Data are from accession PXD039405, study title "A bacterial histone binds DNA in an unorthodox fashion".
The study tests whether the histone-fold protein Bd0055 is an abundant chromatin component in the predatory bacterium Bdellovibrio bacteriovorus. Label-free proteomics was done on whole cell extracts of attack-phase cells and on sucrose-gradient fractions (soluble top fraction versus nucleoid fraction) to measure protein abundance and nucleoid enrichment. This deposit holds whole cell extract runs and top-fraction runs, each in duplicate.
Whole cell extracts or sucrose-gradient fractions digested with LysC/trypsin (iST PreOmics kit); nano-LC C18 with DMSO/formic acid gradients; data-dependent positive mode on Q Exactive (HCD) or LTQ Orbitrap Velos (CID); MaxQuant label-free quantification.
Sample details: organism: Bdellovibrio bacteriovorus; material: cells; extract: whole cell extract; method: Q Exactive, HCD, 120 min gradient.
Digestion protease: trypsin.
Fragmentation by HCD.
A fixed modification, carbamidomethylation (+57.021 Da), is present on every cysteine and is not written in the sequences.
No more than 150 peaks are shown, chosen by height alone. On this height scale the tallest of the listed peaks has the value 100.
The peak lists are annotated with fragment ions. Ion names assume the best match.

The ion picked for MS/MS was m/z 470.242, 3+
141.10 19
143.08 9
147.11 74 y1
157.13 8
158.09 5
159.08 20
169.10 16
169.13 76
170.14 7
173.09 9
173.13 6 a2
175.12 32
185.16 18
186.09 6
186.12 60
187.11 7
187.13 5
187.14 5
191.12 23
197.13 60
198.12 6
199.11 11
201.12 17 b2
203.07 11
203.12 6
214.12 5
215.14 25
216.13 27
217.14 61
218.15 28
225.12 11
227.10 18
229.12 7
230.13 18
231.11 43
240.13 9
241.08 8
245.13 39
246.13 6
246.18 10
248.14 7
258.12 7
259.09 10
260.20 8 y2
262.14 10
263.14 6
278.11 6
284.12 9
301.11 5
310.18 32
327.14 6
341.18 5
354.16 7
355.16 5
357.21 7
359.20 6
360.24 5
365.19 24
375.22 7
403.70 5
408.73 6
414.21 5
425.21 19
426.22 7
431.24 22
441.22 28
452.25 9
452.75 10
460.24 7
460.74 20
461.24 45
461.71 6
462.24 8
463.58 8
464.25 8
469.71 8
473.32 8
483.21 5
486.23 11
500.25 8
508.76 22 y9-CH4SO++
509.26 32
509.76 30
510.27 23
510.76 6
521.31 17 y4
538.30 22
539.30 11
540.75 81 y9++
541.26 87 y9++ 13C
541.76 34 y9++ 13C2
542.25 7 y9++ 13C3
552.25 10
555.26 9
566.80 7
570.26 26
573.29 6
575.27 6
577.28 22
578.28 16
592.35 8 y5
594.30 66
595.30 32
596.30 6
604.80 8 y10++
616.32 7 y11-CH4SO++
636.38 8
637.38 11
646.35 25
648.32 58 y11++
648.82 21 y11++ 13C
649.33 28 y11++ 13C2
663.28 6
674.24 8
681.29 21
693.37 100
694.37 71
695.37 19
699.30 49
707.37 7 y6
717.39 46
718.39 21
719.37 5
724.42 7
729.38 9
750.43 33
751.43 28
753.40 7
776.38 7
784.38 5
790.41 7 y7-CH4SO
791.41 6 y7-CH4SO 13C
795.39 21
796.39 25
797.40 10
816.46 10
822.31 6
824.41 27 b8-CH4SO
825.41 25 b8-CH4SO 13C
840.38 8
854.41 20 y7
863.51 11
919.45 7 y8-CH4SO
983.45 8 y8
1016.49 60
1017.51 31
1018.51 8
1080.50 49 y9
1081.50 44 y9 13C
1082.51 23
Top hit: ISKPEM[+15.9949]DANFLK (0.99)
Modified residues: oxidation on M6
Elemental formula: C62H101N15O20S
Calculated monoisotopic mass: 1407.7068 Da
Explained intensity: 24%
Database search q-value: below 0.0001
Species: Bdellovibrio bacteriovorus
Precursor neutral mass: 1407.704 Da